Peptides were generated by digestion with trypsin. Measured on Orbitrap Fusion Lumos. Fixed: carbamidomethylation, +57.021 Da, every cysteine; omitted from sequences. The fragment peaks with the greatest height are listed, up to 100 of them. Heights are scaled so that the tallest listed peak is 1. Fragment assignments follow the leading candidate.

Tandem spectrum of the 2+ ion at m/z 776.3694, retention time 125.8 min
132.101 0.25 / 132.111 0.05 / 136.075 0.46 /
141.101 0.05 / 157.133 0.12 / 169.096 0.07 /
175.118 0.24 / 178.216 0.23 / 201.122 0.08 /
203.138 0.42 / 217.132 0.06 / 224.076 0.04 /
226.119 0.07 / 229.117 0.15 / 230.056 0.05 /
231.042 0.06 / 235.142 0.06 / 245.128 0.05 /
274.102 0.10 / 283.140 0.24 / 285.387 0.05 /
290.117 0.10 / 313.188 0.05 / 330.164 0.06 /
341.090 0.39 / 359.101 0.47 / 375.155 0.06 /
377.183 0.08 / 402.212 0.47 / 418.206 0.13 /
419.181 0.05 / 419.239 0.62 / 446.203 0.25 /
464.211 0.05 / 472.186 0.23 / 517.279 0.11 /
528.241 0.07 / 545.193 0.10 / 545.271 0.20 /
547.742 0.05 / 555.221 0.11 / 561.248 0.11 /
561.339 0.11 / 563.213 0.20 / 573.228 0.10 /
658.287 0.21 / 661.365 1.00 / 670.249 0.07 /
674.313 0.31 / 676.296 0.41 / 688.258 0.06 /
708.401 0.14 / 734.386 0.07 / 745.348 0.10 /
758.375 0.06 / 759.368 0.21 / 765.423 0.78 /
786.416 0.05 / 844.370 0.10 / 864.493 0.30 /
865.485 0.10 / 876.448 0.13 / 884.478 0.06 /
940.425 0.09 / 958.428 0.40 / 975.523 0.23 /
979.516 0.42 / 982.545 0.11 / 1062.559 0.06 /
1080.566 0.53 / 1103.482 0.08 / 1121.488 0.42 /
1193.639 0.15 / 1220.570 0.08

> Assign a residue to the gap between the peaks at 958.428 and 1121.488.
It works out to 163.060, which fits tyrosine (Y) (residue mass 163.063).

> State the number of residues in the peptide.
15 residues.

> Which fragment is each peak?
y(1)	132.101
y(2)	203.138
y(8)	876.448
b(3)	274.102
b(4)	375.155
b(6)	563.213
b(7)	676.296
b(9)	844.370
b(10)	958.428
b(11)	1121.488
b(12)	1220.570
b(6)-H2O	545.193
b(7)-H2O	658.287
b(10)-H2O	940.425
b(11)-H2O	1103.482
PAN internal	283.140
TGM internal	290.117
NYV internal	377.183
PANY internal	446.203
PANYV internal	545.271
PANYVE internal	674.313
imm(Y)	136.075

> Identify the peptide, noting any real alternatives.
1. TGDTGMLPANYVEAI, probability 0.99

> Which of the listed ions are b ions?
b3, b4, b6, b7, b9, b10, b11 and b12.